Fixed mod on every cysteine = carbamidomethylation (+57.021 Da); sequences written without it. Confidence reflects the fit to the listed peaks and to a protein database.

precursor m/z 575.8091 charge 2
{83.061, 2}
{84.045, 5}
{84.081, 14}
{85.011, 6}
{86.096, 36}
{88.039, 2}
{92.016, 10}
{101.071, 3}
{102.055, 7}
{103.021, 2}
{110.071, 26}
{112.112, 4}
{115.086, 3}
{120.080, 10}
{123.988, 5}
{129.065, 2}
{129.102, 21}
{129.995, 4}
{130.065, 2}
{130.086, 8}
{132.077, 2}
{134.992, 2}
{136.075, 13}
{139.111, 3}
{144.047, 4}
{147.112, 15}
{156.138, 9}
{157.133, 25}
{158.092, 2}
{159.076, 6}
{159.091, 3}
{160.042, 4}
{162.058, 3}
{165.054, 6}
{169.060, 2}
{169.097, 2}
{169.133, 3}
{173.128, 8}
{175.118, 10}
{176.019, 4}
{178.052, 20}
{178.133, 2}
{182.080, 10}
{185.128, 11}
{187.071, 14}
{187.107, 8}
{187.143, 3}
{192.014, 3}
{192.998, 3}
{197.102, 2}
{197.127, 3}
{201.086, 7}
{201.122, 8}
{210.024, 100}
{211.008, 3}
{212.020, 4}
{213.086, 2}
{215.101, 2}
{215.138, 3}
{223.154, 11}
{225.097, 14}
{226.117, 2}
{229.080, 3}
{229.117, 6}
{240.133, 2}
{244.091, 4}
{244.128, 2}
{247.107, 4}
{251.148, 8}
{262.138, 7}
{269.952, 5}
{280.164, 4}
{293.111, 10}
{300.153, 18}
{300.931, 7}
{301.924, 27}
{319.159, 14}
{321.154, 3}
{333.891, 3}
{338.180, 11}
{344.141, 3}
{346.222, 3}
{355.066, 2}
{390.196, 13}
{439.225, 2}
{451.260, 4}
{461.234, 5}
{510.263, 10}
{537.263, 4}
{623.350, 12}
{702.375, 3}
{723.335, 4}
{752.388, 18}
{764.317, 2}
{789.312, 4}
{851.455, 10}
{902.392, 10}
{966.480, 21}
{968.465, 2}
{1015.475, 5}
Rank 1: ALDVEIATYR [very strong]
PTMs: none
Calculated mass: 1149.6030 Da
Precursor mass error: +0.6 ppm
Bond coverage: 8 of 9
Precursor neutral mass: 1149.604 Da
Peptide ends: one end was not made by the enzyme
Residues the ladder does not order: A1-L2
Peaks accounted for: 86.096 imm L/I | 157.133 a2 | 966.480 y8 | 752.388 y6 | 300.153 b3 | 136.075 imm Y | 623.350 y5 | 338.180 y2 | 185.128 b2 | 175.118 y1 | 851.455 y7 | 510.263 y4 | 102.055 imm E | 84.045 imm E-H2O | 344.141 int(DVE) | 321.154 y2-NH3 | 158.092 y1-NH3 | 439.225 y3 | 88.039 imm D

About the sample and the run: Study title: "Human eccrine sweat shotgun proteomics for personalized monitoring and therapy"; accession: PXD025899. The analysed material came from Homo sapiens. Sample conditions: material: eccrine sweat; clinical group: healthy. The digest was prepared with trypsin. What were the spectra measured on? Q Exactive Plus. Multiply charged fragments may be listed at their singly charged m/z, since the data were charge-deconvoluted.